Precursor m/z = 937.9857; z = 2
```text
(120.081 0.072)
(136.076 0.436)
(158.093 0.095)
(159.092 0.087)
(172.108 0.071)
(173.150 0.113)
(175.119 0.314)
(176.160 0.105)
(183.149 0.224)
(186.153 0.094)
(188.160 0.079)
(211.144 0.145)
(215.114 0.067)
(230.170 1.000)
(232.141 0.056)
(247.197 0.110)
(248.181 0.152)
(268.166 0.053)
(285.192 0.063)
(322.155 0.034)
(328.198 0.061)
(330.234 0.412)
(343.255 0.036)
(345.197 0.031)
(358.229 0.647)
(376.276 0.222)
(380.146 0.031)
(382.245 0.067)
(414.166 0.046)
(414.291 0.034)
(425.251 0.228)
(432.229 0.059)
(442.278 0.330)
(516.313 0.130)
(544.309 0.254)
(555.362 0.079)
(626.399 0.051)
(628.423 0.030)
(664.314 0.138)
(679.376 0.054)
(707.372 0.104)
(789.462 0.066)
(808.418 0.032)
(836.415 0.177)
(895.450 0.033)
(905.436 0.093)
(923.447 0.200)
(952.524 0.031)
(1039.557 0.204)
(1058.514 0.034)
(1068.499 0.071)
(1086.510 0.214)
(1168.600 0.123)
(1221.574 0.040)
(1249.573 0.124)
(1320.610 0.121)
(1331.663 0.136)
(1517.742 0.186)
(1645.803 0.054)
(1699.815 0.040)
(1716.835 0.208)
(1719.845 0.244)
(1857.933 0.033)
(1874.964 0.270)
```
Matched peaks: 175.12 is y1 +R; 232.14 is y2 +G; 442.28 is y4 +PL; 555.36 is y5 +I; 626.40 is y6 +A; 789.46 is y7 +Y; 952.52 is y8 +Y; 1039.56 is y9 +S; 1168.60 is y10 +E; 1331.66 is y11 +Y; 1517.74 is y12 +W; 358.23 is b1 +(tmt)-Q; 544.31 is b2 +W; 707.37 is b3 +Y; 836.42 is b4 +E; 923.45 is b5 +S; 1086.51 is b6 +Y; 1249.57 is b7 +Y; 1320.61 is b8 +A; 158.09 is y1-NH3; 215.11 is y2-NH3; 328.20 is y3-NH3; 425.25 is y4-NH3; 905.44 is b5-H2O; 1068.50 is b6-H2O; 330.23 is a1; 516.31 is a2; 679.38 is a3; 808.42 is a4; 895.45 is a5; 1058.51 is a6; 1221.57 is a7; 1874.96 is p; 183.15 is internal IP-CO; 211.14 is internal IP; 268.17 is internal PLG; 380.15 is internal YES; 414.17 is internal SYY; 136.08 is imm. Y; 159.09 is imm. W; 230.17 is intact tag
Plausible peptides:
- (tmt)-QWYESYYAIPLGR (99%)
Backbone bonds with an ion: 11 of 12 | Order not fixed by the main ion series: P10-L11

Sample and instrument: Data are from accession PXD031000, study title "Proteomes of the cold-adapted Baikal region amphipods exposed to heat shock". Experimental condition: organism: Eulimnogammarus cyaneus; material: whole body; mixed conditions: heat shock (24.6 °C, 24 h), control 6 °C before and after exposition, pooled reference. Digestion enzyme: trypsin. The measurements were made on Q Exactive. Multiply charged fragments may be listed at their singly charged m/z, since the data were charge-deconvoluted.